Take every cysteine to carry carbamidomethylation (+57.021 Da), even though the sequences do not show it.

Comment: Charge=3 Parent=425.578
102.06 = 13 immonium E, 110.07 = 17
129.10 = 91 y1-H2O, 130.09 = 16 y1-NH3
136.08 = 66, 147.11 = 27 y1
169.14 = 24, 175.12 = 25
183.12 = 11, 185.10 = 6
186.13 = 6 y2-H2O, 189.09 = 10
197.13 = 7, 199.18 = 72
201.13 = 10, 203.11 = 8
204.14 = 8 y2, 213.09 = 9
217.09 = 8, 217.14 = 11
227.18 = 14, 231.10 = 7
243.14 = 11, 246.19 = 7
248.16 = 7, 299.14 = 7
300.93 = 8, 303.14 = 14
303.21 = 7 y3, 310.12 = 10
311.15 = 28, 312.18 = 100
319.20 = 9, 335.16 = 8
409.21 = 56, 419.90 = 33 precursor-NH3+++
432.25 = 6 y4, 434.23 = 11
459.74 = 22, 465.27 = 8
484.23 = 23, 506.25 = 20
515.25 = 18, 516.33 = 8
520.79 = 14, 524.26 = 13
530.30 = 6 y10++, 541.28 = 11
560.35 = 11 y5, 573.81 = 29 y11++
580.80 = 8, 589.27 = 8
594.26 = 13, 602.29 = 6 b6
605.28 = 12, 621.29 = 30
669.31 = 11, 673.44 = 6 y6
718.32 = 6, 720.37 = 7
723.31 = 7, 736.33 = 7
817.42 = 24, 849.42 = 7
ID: KSADEAIKEVGK
Estimated probability: 90%
Modified residues: none | Calculated mass: 1273.6878 Da | Share of listed intensity explained: 24% | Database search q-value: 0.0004 | Protein: ATP-dependent helicase/nuclease subunit A (addA, A0A7Z8G4J8) | Location: 300-311 | Species: Carnobacterium divergens | Precursor neutral mass: 1273.712 Da
Another precursor seems to contribute: IIETPVHGDHR, charge 3, m/z 425.23; its peaks: y1 175.12, b2 227.18, y2 312.18, y4 484.23, y5 621.29, y6 720.37, y7 817.42

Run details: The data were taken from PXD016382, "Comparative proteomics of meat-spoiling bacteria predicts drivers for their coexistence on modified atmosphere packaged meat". Experimental condition: material: bacterial cells; medium: meat simulation medium; time: exponential growth phase. Protease: trypsin. Which instrument and fragmentation? Q Exactive HF-X and HCD.